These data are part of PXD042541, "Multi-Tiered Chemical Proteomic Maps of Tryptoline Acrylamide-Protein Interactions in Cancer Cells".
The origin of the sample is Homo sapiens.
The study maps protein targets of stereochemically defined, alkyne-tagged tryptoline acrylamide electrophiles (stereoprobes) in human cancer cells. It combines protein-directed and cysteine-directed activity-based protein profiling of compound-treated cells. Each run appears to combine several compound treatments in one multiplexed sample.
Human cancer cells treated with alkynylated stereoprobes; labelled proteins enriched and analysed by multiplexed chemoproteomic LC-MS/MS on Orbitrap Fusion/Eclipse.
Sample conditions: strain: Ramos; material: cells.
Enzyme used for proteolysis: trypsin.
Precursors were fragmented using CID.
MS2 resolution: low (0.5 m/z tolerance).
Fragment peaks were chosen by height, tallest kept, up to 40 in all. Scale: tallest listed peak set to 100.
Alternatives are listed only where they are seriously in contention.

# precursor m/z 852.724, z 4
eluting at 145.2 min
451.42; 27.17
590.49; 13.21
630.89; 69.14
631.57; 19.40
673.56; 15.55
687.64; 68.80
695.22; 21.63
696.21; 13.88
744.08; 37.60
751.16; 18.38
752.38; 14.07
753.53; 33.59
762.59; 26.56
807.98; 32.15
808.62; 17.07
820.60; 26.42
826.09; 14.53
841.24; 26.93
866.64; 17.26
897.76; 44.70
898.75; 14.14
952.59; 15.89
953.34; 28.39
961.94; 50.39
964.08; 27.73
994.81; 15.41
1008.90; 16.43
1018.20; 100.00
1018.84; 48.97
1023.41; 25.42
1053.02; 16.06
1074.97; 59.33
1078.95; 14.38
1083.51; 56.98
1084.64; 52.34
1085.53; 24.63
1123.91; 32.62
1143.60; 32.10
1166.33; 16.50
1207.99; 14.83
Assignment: [TMTpro]-VDAYIQEHLLQISEEEEFLK[TMTpro]LPR
Estimated probability: 0.99
Not ruled out: none found
Mods: a TMTpro tag on the N-terminus and a TMTpro tag on K20
Formula: C143[13C]14H249N33[15N]4O46
Explained intensity: 55%
Bonds covered: 12 of 22
Taxon: Homo sapiens
Peak labels: 590.49 b3, 630.89 b8²⁺, 687.64 b9²⁺, 744.08 b10²⁺, 753.53 b4, 762.59 y16³⁺, 807.98 b11²⁺, 841.24 y11²⁺, 866.64 b5, 897.76 y12²⁺, 952.59 y13-H2O²⁺, 961.94 y13²⁺, 1018.20 y14²⁺, 1074.97 y15²⁺, 1078.95 b22³⁺, 1143.60 y16²⁺, 1166.33 b17²⁺, 1207.99 y17²⁺